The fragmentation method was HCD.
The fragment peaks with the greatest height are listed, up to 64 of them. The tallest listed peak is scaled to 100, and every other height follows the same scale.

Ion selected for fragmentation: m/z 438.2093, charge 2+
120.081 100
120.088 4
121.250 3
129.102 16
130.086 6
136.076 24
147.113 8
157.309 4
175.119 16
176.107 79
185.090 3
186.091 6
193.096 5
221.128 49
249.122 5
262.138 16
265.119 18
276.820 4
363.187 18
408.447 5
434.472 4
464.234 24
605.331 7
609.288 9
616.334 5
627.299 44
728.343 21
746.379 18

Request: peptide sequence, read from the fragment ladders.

The 2+ precursor at m/z 438.2093 corresponds to a neutral mass of 874.404 Da.

Beginning at water plus a proton (19.018), read the y ions from the C-terminus:
y1 147.113: +128.095 = K
y2 262.138: +115.025 = D
y3 363.187: +101.049 = T
y4 464.234: +101.047 = T
y5 627.299: +163.065 = Y
y6 728.343: +101.044 = T
The last y ion falls 147.07 short of MH+, which corresponds to F

Match = FTYTTDK, mass (calc.) = 874.407 Da.

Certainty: 0.99
Fragment annotation: 120.081 [imm(F)], 221.128 [a2], 627.299 [y5], 136.076 [imm(Y)], 464.234 [y4], 728.343 [y6], 265.119 [internal TY], 363.187 [y3], 262.138 [y2], 129.102 [y1-H2O], 609.288 [y5-H2O], 147.113 [y1], 130.086 [y1-NH3], 249.122 [b2]